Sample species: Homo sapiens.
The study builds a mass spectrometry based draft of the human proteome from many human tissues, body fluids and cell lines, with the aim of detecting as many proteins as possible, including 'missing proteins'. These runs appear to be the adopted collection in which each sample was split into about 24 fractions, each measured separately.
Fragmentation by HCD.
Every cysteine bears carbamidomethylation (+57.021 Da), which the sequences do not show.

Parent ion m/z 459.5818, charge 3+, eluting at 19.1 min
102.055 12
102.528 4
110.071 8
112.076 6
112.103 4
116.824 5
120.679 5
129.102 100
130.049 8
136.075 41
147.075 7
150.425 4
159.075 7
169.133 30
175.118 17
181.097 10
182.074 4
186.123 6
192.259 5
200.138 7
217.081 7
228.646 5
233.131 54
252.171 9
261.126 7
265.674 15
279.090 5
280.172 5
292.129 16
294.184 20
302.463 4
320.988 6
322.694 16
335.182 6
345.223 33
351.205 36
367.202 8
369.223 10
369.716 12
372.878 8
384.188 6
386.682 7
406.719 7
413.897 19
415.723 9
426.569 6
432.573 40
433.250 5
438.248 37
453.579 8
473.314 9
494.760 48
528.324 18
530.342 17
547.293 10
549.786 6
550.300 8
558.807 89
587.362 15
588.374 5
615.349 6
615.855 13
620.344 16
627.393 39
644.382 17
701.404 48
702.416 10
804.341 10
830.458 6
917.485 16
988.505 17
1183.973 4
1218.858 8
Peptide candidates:
  M[Oxidation]IKASEGGGGKGIR (firm, 99%)
Error: -0.4 ppm
Intensity explained: 53%
Bonds covered: 12 of 13
Neutral mass: 1375.724 Da
Order not shown by the fragments: G12-I13
Peak identities: y1+ 175.118; y3+ 345.223; y4+ 473.314; y5+ 530.342; y5++ 265.674; y6+ 587.362; y6++ 294.184; y7+ 644.382; y7++ 322.694; y8+ 701.404; y8++ 351.205; y9++ 415.723; y10+ 917.485; y11+ 988.505; y11++ 494.760; y12++ 558.807; y13++ 615.349; b2+ 261.126; b5+ 547.293; y4-NH3++ 228.646; y9-H2O++ 406.719; y12-NH3++ 550.300; b8-H2O++ 386.682; a2+ 233.131; prec-CH4SO+++ 438.248; prec-H2O+++ 453.579; internal AS 159.075; internal GK 186.123; internal KA 200.138; internal SE 217.081; immonium E 102.055